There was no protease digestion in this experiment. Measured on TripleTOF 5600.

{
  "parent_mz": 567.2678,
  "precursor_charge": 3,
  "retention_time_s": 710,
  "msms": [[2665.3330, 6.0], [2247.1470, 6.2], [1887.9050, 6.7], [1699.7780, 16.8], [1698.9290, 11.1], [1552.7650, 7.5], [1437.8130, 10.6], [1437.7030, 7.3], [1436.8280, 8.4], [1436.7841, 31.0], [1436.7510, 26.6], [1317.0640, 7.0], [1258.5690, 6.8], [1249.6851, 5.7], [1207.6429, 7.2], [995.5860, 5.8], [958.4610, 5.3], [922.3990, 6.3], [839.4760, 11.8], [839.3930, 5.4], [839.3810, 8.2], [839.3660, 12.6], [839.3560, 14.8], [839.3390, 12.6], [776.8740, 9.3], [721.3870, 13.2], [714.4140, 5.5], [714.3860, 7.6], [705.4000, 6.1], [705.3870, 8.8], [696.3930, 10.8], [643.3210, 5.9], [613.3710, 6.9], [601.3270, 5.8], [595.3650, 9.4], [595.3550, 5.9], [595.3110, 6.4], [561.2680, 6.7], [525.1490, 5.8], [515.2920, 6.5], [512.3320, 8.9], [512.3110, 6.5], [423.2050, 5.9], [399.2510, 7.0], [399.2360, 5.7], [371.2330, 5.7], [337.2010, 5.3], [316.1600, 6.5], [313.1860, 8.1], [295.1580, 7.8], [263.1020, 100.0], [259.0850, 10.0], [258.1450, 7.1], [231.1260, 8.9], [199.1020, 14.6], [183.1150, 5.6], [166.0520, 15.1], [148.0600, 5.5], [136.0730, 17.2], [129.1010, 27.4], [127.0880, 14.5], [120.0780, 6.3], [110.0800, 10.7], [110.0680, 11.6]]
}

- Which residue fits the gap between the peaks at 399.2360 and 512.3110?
  For a gap of 113.0750, the match is leucine or isoleucine (L/I), with residue mass 113.0841.

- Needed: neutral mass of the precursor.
  Using (m/z − 1.00728) × 3, the mass is 1698.782 Da.

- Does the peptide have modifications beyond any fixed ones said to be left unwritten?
  The answer is yes: oxidation on M7.

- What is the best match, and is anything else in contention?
  RELLTTM(+15.99)GDRFTDE
Estimated confidence: confident, 99%

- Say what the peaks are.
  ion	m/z
F immonium	120.08
y(1)	148.06
a(3)	371.23
b(3)	399.24
b(4)	512.31
parent-18(3+)	561.27
b(10)(2+)	595.31
b(5)-18	595.36
b(5)	613.37
b(6)-18	696.39
b(6)	714.41
b(13)(2+)	776.87
y(7)	839.36
y(8)-64	922.40
b(12)	1437.70
b(13)	1552.77
parent	1699.78

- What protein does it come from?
  Myosin regulatory light polypeptide 9 (MYL9, P24844), residues 124 to 137; it is shared, with other genes numbering 2.

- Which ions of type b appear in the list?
  b3, b4, b5, b6, b10, b12 and b13.

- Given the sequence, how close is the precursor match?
  Calculation gives m/z 567.2700, hence an error of -4.0 ppm.